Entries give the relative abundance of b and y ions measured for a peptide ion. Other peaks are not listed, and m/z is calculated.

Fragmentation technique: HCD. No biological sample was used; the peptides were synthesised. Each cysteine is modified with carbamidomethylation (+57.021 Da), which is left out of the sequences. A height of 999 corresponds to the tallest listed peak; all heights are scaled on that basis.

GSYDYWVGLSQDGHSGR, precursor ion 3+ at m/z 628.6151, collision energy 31
> 145.061	116 = b2
> 175.119	40 = y1
> 232.140	86 = y2
> 257.130	15 = y5++
> 308.124	58 = b3
> 314.644	14 = y6++
> 319.172	176 = y3
> 378.673	43 = y7++
> 422.189	395 = y8++
> 423.151	215 = b4
> 456.231	85 = y4
> 478.731	151 = y9++
> 507.242	859 = y10++
> 513.253	421 = y5
> 556.776	711 = y11++
> 586.214	55 = b5
> 628.280	395 = y6
> 649.815	348 = y12++
> 731.347	149 = y13++
> 756.338	216 = y7
> 772.294	44 = b6
> 788.861	134 = y14++
> 843.370	622 = y8
> 870.392	36 = y15++
> 871.362	26 = b7
> 956.454	141 = y9
> 1013.476	999 = y10
> 1112.544	335 = y11
> 1298.624	16 = y12

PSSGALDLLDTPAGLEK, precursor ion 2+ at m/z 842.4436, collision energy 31
> 147.113	441 = y1
> 185.092	456 = b2
> 272.124	211 = b3
> 276.155	194 = y2
> 329.146	176 = b4
> 400.183	619 = b5
> 446.261	251 = y4
> 513.267	456 = b6
> 614.351	975 = y6
> 628.294	818 = b7
> 715.398	830 = y7
> 741.378	338 = b8
> 830.425	999 = y8
> 854.462	290 = b9
> 943.509	943 = y9
> 969.489	442 = b10
> 1056.594	670 = y10
> 1070.536	256 = b11
> 1171.620	990 = y11
> 1284.705	635 = y12
> 1412.763	205 = y14
> 1499.795	322 = y15
> 1586.827	163 = y16

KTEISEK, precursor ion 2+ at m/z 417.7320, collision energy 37
> 147.113	999 = y1
> 230.150	67 = b2
> 276.155	224 = y2
> 359.193	29 = b3
> 363.187	828 = y3
> 476.271	339 = y4
> 605.314	195 = y5
> 688.351	104 = b6
> 706.362	484 = y6

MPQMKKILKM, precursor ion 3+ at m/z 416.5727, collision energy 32
> 150.058	502 = y1
> 278.153	747 = y2
> 316.712	70 = y5++
> 357.159	311 = b3
> 391.237	182 = y3
> 504.321	168 = y4
> 510.309	152 = y8++
> 558.835	999 = y9++
> 632.416	184 = y5
> 760.511	254 = y6
> 891.552	303 = y7
> 1019.610	91 = y8

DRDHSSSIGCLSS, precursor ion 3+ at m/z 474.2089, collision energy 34
> 106.050	999 = y1
> 193.082	463 = y2
> 194.085	28 = b3++
> 262.614	61 = b4++
> 272.135	27 = b2
> 306.130	59 = b5++
> 306.166	26 = y3
> 349.646	82 = b6++
> 387.162	35 = b3
> 393.162	327 = b7++
> 449.704	184 = b8++
> 478.215	472 = b9++
> 524.221	101 = b4
> 558.230	325 = b10++
> 611.253	29 = b5
> 614.772	37 = b11++
> 785.317	85 = b7
> 898.401	35 = b8
> 955.423	110 = b9
> 1115.453	27 = b10

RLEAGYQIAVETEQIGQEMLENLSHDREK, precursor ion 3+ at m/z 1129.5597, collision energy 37
> 147.113	210 = y1
> 399.235	214 = b3
> 409.711	283 = b7++
> 432.257	626 = y3
> 466.253	379 = b8++
> 470.272	141 = b4
> 501.772	277 = b9++
> 527.294	300 = b5
> 547.283	159 = y4
> 551.306	130 = b10++
> 684.342	260 = y5
> 690.357	314 = b6
> 771.374	499 = y6
> 818.416	978 = b7
> 884.458	207 = y7
> 931.500	458 = b8
> 998.501	248 = y8
> 1002.537	999 = b9
> 1101.605	517 = b10
> 1127.544	292 = y9
> 1230.648	371 = b11
> 1240.628	331 = y10
> 1371.669	123 = y11
> 1460.738	291 = b13
> 1500.711	210 = y12
> 1588.797	139 = b14
> 1685.791	202 = y14

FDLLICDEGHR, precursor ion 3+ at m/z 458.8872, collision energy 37
> 156.593	23 = y2++
> 175.119	517 = y1
> 263.103	346 = b2
> 312.178	70 = y2
> 369.199	387 = y3
> 376.187	189 = b3
> 387.153	116 = y6++
> 443.695	64 = y7++
> 489.271	23 = b4
> 498.242	567 = y4
> 613.269	369 = y5
> 773.299	999 = y6
> 886.384	457 = y7
> 999.468	94 = y8

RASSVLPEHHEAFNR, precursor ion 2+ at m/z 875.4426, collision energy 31
> 175.119	859 = y1
> 228.146	126 = b2
> 289.162	144 = y2
> 315.178	98 = b3
> 436.230	157 = y3
> 501.278	117 = b5
> 507.267	941 = y4
> 568.765	323 = y9++
> 614.362	751 = b6
> 622.313	403 = b11++
> 636.310	117 = y5
> 657.831	520 = b12++
> 731.365	307 = b13++
> 773.369	270 = y6
> 788.387	480 = b14++
> 797.392	344 = y14++
> 840.457	999 = b8
> 910.428	998 = y7
> 977.516	464 = b9
> 1114.575	145 = b10
> 1136.523	904 = y9
> 1243.618	612 = b11
> 1249.607	368 = y10
> 1522.740	137 = y13
> 1575.766	520 = b14
> 1593.777	372 = y14

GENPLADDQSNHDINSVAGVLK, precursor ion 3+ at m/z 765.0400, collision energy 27
> 147.113	56 = y1
> 187.071	307 = b2
> 244.166	6 = y5++
> 260.197	104 = y2
> 301.114	216 = b3
> 359.265	11 = y3
> 394.237	4 = y8++
> 398.167	81 = b4
> 416.287	59 = y4
> 450.779	4 = y9++
> 487.324	80 = y5
> 511.251	32 = b5
> 576.822	35 = y11++
> 582.288	53 = b6
> 586.392	23 = y6
> 633.844	22 = y12++
> 673.424	40 = y7
> 677.360	51 = y13++
> 741.389	77 = y14++
> 753.826	11 = b14++
> 787.467	78 = y8
> 798.902	193 = y15++
> 856.416	452 = y16++
> 891.935	890 = y17++
> 900.551	58 = y9
> 948.477	316 = y18++
> 997.003	999 = y19++
> 1015.578	65 = y10
> 1054.024	155 = y20++
> 1152.637	26 = y11
> 1266.680	14 = y12
> 1278.535	5 = b12
> 1353.712	14 = y13
> 1481.771	13 = y14
> 1506.646	14 = b14
> 1596.798	5 = y15
> 1711.825	4 = y16

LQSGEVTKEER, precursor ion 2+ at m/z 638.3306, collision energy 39
> 175.119	199 = y1
> 242.150	227 = b2
> 304.162	281 = y2
> 329.182	29 = b3
> 381.211	27 = y6++
> 433.204	81 = y3
> 474.243	40 = y8++
> 517.759	78 = y9++
> 561.299	112 = y4
> 662.347	311 = y5
> 761.415	231 = y6
> 890.458	66 = y7
> 947.479	247 = y8
> 1034.511	999 = y9
> 1162.570	35 = y10

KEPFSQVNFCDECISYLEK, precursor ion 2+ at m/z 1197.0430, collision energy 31
> 147.113	281 = y1
> 258.145	601 = b2
> 276.155	460 = y2
> 389.239	695 = y3
> 502.266	241 = b4
> 552.303	476 = y4
> 589.298	134 = b5
> 639.335	999 = y5
> 717.357	261 = b6
> 741.322	40 = b12++
> 752.419	152 = y6
> 816.425	459 = b7
> 912.450	289 = y7
> 930.468	186 = b8
> 946.414	40 = y15++
> 1041.492	328 = y8
> 1059.469	54 = b17++
> 1068.474	686 = y17++
> 1077.536	158 = b9
> 1156.519	180 = y9
> 1237.567	61 = b10
> 1316.550	372 = y10
> 1352.594	121 = b11
> 1463.618	199 = y11
> 1577.661	287 = y12
> 1676.729	54 = y13

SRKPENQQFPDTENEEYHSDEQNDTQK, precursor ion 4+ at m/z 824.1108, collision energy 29
> 147.113	51 = y1
> 244.140	89 = b2
> 275.171	47 = y2
> 356.690	25 = b6++
> 372.235	54 = b3
> 376.219	146 = y3
> 420.720	107 = b7++
> 484.749	310 = b8++
> 491.246	29 = y4
> 558.283	660 = b9++
> 598.331	51 = b5
> 600.943	6 = b15+++
> 601.258	106 = y10++
> 605.289	30 = y5
> 606.810	36 = b10++
> 664.323	60 = b11++
> 682.789	90 = y11++
> 712.374	54 = b6
> 714.847	16 = b12++
> 726.961	329 = y18+++
> 733.348	37 = y6
> 743.998	38 = b18+++
> 747.311	23 = y12++
> 773.009	22 = b19+++
> 775.984	93 = y19+++
> 779.368	31 = b13++
> 811.351	33 = b20+++
> 811.832	11 = y13++
> 836.390	25 = b14++
> 840.432	59 = b7
> 854.365	15 = b21+++
> 862.390	49 = y7
> 868.853	46 = y14++
> 897.051	10 = b22+++
> 900.911	32 = b15++
> 933.375	29 = y15++
> 965.432	61 = b16++
> 968.491	85 = b8
> 973.408	28 = b24+++
> 974.736	13 = y24+++
> 977.417	48 = y8
> 983.898	115 = y16++
> 1041.412	80 = y17++
> 1046.964	37 = b17++
> 1064.449	132 = y9
> 1089.938	999 = y18++
> 1115.559	140 = b9
> 1163.473	195 = y19++
> 1201.508	66 = y10
> 1227.502	16 = y20++
> 1364.571	28 = y11
> 1493.614	16 = y12
> 1622.656	8 = y13

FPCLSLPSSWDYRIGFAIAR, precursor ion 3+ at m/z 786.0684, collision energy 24
> 175.119	60 = y1
> 245.128	153 = b2
> 405.159	126 = b3
> 518.243	140 = b4
> 533.811	436 = y9++
> 605.275	44 = b5
> 718.359	120 = b6
> 771.397	84 = y13++
> 819.923	999 = y14++
> 876.465	244 = y15++
> 919.981	661 = y16++
> 976.523	343 = y17++
> 1056.538	387 = y18++
> 1290.582	85 = b11